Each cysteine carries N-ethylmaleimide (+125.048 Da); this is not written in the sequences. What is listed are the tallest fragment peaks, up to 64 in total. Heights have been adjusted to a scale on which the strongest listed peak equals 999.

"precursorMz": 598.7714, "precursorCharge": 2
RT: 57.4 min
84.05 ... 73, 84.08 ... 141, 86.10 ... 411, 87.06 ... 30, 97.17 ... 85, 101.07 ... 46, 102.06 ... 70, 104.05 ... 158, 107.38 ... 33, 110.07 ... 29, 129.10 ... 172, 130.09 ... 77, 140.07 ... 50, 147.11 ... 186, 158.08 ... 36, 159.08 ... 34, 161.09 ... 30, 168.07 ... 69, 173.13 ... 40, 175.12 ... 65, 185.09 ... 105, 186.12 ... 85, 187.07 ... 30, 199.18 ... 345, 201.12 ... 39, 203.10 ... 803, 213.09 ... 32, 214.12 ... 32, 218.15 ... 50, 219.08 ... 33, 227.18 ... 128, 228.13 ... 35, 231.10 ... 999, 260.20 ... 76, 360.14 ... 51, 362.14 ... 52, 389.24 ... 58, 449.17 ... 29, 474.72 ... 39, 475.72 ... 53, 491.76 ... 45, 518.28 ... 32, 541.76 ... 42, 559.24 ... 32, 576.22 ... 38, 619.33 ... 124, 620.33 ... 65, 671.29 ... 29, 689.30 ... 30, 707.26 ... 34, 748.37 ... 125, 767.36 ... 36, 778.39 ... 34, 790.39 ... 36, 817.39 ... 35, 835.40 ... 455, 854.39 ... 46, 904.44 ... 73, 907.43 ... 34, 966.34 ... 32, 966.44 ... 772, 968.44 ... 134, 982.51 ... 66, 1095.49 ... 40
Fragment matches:
y1 +K	147.11
y2 +I	260.20
y3 +E	389.24
y4 +E	518.28
y5 +T	619.33
y6 +E	748.37
y7 +S	835.40
y8 +M	966.44
y9 +E	1095.49
b2 +TE	231.10
b3 +M	362.14
b4 +S	449.17
y1-H2O	129.10
y1-NH3	130.09
y7-H2O	817.39
y8-H2O++	474.72
b2-H2O	213.09
a2	203.10
internal MS	219.08
internal ETE	360.14
immonium E-H2O	84.05
immonium K-NH3	84.08
immonium L/I	86.10
immonium E	102.06
immonium M	104.05
Possible identities: {"TEMSETEEIK": "confident, 99%"}
Precursor mass error: +0.3 ppm; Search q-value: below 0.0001; Protein: Calcium-transporting ATPase sarcoplasmic/endoplasmic reticulum type (SERCA, P22700); Species: Drosophila melanogaster; Precursor neutral mass: 1195.528 Da; Order not shown by the fragments: none
Looks chimeric with: LLNSM[Oxidation]STDVAK, 2+, precursor 597.81. Ions: y2 218.15, b2 227.18, y6 620.33, y7 767.36, y8 854.39, y9 968.44

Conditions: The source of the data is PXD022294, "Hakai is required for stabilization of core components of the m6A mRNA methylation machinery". The biological material was derived from Drosophila melanogaster. The digest was prepared with trypsin. Tandem mass spectra were obtained on Q Exactive Plus by means of HCD fragmentation.